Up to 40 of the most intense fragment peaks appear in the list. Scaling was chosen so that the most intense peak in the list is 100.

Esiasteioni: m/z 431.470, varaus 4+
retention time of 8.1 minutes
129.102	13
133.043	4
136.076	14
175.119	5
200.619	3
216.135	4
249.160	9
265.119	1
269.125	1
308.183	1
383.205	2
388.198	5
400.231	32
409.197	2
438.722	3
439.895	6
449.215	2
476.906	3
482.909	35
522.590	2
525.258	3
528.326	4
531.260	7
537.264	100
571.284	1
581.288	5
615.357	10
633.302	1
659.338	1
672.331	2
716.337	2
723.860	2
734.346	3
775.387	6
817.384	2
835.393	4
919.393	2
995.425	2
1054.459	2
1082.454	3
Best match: IYERPSTTC(cam)SKPQR
Reliability: high
Alternatives: none
Modifications: carbamidomethylation on C9
Chemical formula: C72H119N23O24S
Share of listed intensity explained: 82%
Cleavages seen: 10 of 13
Neutral mass: 1721.851 Da
Fragment annotation:
* 133.043 = imm(C(cam))
* 136.076 = imm(Y)
* 175.119 = y1
* 200.619 = y3 2+
* 216.135 = internal SK
* 249.160 = a2
* 308.183 = y5 2+
* 383.205 = y3-NH3
* 388.198 = y6 2+
* 400.231 = y3
* 438.722 = y7 2+
* 439.895 = y11 3+
* 449.215 = internal YER
* 482.909 = y12 3+
* 528.326 = y4
* 537.264 = y13 3+
* 581.288 = y10 2+
* 615.357 = y5
* 659.338 = y11 2+
* 723.860 = y12 2+
* 775.387 = y6

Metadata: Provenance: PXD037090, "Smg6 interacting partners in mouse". The sample is from Mus musculus. The sample: material: chromatoid body from testis; genotype: control (Smg6 floxed, Ngn3-Cre negative); extract: DDX4 immunoprecipitation (chromatoid body isolation). Digestion enzyme: trypsin. The mass spectrometer used was LTQ Orbitrap Elite, with HCD as the fragmentation method.